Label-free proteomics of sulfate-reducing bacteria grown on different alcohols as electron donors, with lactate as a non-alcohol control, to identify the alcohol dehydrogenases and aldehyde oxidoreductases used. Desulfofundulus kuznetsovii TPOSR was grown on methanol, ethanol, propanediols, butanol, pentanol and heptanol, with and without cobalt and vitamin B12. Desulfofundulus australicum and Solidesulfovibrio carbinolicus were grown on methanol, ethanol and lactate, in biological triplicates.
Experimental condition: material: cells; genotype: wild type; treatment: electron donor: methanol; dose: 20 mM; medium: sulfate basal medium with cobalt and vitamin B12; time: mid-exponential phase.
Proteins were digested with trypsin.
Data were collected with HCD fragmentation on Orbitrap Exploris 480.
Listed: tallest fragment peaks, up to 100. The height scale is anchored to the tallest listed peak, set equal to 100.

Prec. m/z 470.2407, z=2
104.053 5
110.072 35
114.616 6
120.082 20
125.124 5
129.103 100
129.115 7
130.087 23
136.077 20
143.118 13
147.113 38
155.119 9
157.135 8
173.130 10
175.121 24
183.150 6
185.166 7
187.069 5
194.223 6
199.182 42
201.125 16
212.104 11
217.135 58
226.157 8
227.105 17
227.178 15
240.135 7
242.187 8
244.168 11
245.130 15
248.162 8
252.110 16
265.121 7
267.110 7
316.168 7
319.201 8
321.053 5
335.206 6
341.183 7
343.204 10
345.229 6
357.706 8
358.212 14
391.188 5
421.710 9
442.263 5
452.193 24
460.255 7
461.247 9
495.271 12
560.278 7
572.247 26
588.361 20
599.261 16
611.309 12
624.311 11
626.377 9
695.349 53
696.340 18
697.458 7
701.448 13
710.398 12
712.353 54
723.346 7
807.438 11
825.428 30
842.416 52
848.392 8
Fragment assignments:
147.113	y1
244.168	y2
358.212	y3
495.271	y4
624.311	y5
695.349	y6
842.416	y7
421.710	y7^2+
245.130	b2
316.168	b3
129.103	y1-H2O
130.087	y1-NH3
226.157	y2-H2O
341.183	y3-NH3
217.135	a2
452.193	internal AEHN
110.072	H immonium
120.082	F immonium
Likeliest peptide: PFAEHNPK, 99%
Mods: none | Theoretical neutral mass: 938.4610 Da | Error: +6.2 ppm | Matched intensity: 45% | Bond coverage: 7 of 7 | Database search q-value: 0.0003 | Source protein: Transketolase (C3Y92_20405, A0A4P6HRY5) | Residues: 320-327 | Precursor neutral mass: 938.467 Da | Stretches of unproven order: none